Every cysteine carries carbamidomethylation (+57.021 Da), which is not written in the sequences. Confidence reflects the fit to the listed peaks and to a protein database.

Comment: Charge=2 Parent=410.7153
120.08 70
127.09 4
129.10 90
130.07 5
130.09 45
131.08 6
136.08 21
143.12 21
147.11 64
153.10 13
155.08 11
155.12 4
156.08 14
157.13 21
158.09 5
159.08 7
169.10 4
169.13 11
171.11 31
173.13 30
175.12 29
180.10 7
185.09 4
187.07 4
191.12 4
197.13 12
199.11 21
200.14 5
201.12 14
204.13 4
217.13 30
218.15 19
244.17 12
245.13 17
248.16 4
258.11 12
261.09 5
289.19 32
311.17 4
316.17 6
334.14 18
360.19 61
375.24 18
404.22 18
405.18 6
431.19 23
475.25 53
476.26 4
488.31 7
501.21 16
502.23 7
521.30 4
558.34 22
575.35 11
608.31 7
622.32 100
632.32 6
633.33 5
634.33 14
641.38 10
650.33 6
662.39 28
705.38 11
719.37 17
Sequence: TPFADAAK
Match probability: 99%
PTMs: none; Molecular formula: C37H57N9O12; Calculated monoisotopic mass: 819.4127 Da; Mass error: +4.1 ppm; Explained intensity: 64%; Neutral mass: 819.416 Da; Stretches of unproven order: none
Fragment matches:
m/z 120.08: imm. F
m/z 129.10: y1-H2O
m/z 130.09: y1-NH3
m/z 147.11: y1
m/z 159.08: int. AD-CO
m/z 171.11: a2
m/z 187.07: int. AD
m/z 199.11: b2
m/z 200.14: y2-H2O
m/z 201.12: y2-NH3
m/z 217.13: int. PF-CO
m/z 218.15: y2
m/z 245.13: int. PF
m/z 258.11: int. ADA
m/z 289.19: y3
m/z 316.17: int. PFA
m/z 334.14: int. FAD
m/z 360.19: y7^2
m/z 404.22: y4
m/z 405.18: int. FADA
m/z 431.19: int. PFAD
m/z 475.25: y5
m/z 622.32: y6
m/z 719.37: y7

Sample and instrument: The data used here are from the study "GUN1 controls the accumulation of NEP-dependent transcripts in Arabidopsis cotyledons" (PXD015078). The origin of the sample is Arabidopsis thaliana. Sample details: strain: Col-0; genotype: wild type; material: seedlings (cotyledons); treatment: none (no lincomycin); time: 6 days after sowing; extract: soluble protein fraction. Digestion of the proteins employed trypsin. Instrument used: Q Exactive.